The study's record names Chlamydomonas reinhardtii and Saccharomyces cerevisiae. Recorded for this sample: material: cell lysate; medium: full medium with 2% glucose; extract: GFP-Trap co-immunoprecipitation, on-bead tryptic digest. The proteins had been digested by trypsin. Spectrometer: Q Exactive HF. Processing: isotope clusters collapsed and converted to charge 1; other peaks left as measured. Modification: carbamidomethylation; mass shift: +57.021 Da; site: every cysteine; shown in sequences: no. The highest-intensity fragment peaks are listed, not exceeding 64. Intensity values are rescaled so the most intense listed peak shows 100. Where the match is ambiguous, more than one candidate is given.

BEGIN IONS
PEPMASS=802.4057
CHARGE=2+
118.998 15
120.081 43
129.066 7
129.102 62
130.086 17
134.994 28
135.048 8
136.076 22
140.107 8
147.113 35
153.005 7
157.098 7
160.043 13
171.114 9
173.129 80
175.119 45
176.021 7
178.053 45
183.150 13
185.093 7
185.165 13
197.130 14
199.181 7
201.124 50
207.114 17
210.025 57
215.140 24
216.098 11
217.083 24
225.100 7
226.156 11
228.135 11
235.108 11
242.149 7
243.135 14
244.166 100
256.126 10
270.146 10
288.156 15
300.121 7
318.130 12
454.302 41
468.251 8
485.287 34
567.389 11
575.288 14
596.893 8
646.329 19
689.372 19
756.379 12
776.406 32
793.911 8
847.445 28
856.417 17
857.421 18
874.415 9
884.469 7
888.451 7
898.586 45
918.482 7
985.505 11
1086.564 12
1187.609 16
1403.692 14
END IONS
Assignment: SISETTTDSDIPIPK
P(correct): 99%
Chemical formula: C68H114N16O28; Precursor mass error: -1.2 ppm; Backbone bonds with an ion: 10 of 14; Source protein: TATA-binding protein-associated factor MOT1 (MOT1, P32333); Residues: 677-691; Taxon: Saccharomyces cerevisiae; Observed mass: 1602.797 Da; Order taken from the database: S1-I2, D8-D10, P12-I13
Peak annotations:
ion	m/z
y1-H2O	129.102
y1-NH3	130.086
y1	147.113
a2	173.129
b2	201.124
y2-H2O	226.156
y2	244.166
b3-H2O	270.146
b3	288.156
int(SET-H2O)	300.121
int(SET)	318.130
y4	454.302
y5	567.389
y8	884.469
y9	985.505
y10	1086.564
y11	1187.609
y13	1403.692